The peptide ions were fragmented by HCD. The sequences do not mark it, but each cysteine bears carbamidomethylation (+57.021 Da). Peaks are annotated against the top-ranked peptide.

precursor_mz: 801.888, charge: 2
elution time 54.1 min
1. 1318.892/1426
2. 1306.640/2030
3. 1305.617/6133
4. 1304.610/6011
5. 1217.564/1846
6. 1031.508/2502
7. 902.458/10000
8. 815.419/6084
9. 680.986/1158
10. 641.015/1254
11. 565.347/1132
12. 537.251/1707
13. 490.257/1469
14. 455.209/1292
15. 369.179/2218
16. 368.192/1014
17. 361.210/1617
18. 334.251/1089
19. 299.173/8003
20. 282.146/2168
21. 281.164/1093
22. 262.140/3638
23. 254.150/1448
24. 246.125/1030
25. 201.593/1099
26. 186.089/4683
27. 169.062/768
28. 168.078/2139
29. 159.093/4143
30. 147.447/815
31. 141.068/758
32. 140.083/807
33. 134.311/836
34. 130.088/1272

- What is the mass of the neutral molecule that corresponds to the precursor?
  In daltons, 1601.761, from (m/z − 1.00728) × 2.

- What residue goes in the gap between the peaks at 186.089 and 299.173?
  A gap of 113.084 fits leucine or isoleucine (L/I), residue mass 113.084.

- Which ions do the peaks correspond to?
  {"262.140": "y2 +DK", "361.210": "y3 +V", "490.257": "y4 +E", "815.419": "y7 +PLD", "902.458": "y8 +S", "1031.508": "y9 +E", "1217.564": "y10 +W", "1304.610": "y11 +S", "186.089": "b2 +QG", "299.173": "b3 +I", "130.088": "y1-NH3", "168.078": "b2-H2O", "169.062": "b2-NH3", "281.164": "b3-H2O", "282.146": "b3-NH3", "368.192": "b4-H2O", "369.179": "b4-NH3", "159.093": "immonium W", "1305.617": "y11 isotope"}

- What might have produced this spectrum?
  QGISWESPLDEVDK
Conf.: 99%

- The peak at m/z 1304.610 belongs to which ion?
  The ion y11 gives the peak at m/z 1304.610; it corresponds to the last 11 residues (SWESPLDEVDK), charge 1+.

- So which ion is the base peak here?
  What appears at m/z 902.458 is y8, namely the last 8 residues (SPLDEVDK), charge 1+.

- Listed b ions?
  b2 and b3.